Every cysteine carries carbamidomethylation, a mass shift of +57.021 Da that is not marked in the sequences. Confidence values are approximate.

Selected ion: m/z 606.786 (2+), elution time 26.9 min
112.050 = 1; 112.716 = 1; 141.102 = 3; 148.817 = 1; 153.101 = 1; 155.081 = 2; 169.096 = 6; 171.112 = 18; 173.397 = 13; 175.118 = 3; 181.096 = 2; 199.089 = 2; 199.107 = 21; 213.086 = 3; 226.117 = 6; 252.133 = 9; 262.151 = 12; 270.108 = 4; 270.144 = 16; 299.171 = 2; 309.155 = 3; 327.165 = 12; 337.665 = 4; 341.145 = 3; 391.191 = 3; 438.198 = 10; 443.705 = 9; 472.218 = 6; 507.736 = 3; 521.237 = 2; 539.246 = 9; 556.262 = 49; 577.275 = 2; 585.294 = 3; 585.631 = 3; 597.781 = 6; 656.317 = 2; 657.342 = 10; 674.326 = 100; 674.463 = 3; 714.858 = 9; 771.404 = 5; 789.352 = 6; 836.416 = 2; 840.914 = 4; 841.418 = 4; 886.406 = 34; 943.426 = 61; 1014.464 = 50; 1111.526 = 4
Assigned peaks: 141.102 int. PA-CO | 155.081 int. GP | 169.096 int. PA | 171.112 a2 | 175.118 y1 | 181.096 b2-H2O | 199.107 b2 | 213.086 int. PN[Deamidated] | 226.117 int. PAG | 252.133 b3-H2O | 262.151 y2 | 270.108 int. GPN[Deamidated] | 270.144 b3 | 299.171 a4 | 309.155 b4-H2O | 327.165 b4 | 337.665 y5++ | 341.145 int. AGPN[Deamidated] | 391.191 y3 | 438.198 int. PAGPN[Deamidated] | 443.705 y7++ | 472.218 y8++ | 507.736 y9++ | 521.237 b6-H2O | 539.246 b6 | 556.262 y10++ | 577.275 y4 | 597.781 parent-H2O++ | 656.317 y5-H2O | 674.326 y5 | 789.352 y6 | 886.406 y7 | 943.426 y8 | 1014.464 y9 | 1111.526 y10
Rank 1: TPAGPN[Deamidated]PWESR
Certainty: confident, 99%
Monoisotopic mass: 1211.5571 Da | Intensity explained: 89% | Backbone bonds with an ion: 10 of 10 | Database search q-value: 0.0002 | Protein match: Cytochrome c oxidase subunit 1 (ctaD2, A0A0D8FS82) | Protein positions: 585-595 | Protein's organism: Ferrimicrobium acidiphilum | Measured neutral mass: 1211.557 Da | Order not shown by the fragments: none

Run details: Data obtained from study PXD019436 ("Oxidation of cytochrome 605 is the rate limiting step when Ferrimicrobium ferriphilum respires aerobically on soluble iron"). Sample from Ferrimicrobium acidiphilum DSM 19497. Cells lysed in 1% SDS with sonication, reduced with TCEP, alkylated with iodoacetamide, chloroform-methanol precipitated, trypsin digested, SepPak cleaned, basic reverse phase fractionated into 12 fractions; nano C18 LC on Orbitrap Fusion, DDA HCD. The sample: run type: fraction series; strain: DSM 19497; material: cells; fraction: basic reverse phase fraction 04. The digesting enzyme was trypsin. Fragmentation by HCD; spectra measured on Orbitrap Fusion.